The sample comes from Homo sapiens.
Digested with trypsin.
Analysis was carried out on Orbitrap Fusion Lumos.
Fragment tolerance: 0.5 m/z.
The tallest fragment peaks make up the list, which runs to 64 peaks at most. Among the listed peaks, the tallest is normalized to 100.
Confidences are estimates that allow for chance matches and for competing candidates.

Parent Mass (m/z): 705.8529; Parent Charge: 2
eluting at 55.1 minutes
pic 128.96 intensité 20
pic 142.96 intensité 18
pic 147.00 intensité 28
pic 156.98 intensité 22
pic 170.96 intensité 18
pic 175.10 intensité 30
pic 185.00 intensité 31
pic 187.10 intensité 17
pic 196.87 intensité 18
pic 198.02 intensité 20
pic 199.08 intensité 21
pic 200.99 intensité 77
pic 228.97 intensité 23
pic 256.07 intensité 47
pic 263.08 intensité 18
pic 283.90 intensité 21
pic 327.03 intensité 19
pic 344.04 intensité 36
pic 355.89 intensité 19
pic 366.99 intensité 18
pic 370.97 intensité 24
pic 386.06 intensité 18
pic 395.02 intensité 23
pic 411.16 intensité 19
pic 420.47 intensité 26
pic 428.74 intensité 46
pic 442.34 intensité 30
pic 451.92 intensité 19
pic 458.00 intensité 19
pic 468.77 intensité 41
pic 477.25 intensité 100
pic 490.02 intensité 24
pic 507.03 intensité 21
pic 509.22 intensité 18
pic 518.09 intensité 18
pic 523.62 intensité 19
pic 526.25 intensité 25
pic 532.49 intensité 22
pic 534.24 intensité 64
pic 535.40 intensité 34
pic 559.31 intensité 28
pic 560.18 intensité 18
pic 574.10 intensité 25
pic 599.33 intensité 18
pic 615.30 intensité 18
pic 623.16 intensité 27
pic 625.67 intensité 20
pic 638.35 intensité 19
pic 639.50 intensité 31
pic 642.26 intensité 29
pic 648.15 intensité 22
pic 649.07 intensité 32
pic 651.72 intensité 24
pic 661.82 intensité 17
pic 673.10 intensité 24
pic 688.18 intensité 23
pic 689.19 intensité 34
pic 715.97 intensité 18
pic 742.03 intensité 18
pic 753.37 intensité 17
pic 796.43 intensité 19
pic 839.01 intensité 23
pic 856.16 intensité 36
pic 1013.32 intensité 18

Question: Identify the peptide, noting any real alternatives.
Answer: DIDNPPAEVERR (secure)

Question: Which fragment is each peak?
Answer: 175.10 = y1, 559.31 = y4, 688.18 = y5, 856.16 = y7, 428.74 = y7++, 477.25 = y8++, 534.24 = y9++, 228.97 = b2, 344.04 = b3, 458.00 = b4, 156.98 = y1-H2O, 200.99 = a2

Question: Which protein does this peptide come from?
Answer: Perilipin-1 (PLIN1, O60240), residues 418 to 429.

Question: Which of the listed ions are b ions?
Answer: b2, b3 and b4.

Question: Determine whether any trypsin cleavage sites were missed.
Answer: 1, located after R11.

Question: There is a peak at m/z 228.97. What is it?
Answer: mz=228.97; ion=b2; description=the first 2 residues (DI), charge 1+